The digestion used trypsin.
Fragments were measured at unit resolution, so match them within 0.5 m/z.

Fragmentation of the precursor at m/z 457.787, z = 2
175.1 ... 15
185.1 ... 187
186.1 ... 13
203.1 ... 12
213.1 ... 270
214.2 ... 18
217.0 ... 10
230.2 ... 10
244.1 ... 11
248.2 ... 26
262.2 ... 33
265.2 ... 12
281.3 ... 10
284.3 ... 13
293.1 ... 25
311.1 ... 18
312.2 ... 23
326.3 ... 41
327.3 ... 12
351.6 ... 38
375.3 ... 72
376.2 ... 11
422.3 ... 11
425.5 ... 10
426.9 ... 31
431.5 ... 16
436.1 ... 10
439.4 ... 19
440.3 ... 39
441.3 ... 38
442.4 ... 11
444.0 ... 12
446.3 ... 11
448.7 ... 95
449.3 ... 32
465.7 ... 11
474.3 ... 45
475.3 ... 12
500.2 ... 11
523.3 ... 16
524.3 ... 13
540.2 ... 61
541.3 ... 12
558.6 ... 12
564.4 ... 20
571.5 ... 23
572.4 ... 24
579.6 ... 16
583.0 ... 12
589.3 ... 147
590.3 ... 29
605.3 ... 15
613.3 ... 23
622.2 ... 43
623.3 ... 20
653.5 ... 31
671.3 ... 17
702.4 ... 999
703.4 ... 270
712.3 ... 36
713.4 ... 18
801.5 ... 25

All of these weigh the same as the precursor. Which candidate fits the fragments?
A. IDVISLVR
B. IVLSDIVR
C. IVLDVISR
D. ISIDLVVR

It is C, IVLDVISR. Matched b and y ions stand at 4 for A, 7 for B, 13 for C and 3 for D.

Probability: 99%
Labelled peaks: 702.4 -> y6, 213.1 -> b2, 703.4 -> y6 iso1, 185.1 -> a2, 589.3 -> y5, 448.7 -> precursor-H2O^2+, 375.3 -> y3, 540.2 -> b5, 474.3 -> y4, 326.3 -> b3, 441.3 -> b4, 262.2 -> y2, 653.5 -> b6, 590.3 -> y5 iso1, 801.5 -> y7, 572.4 -> y5-NH3, 475.3 -> y4 iso1, 541.3 -> b5 iso1, 376.2 -> y3 iso1, 442.4 -> b4 iso1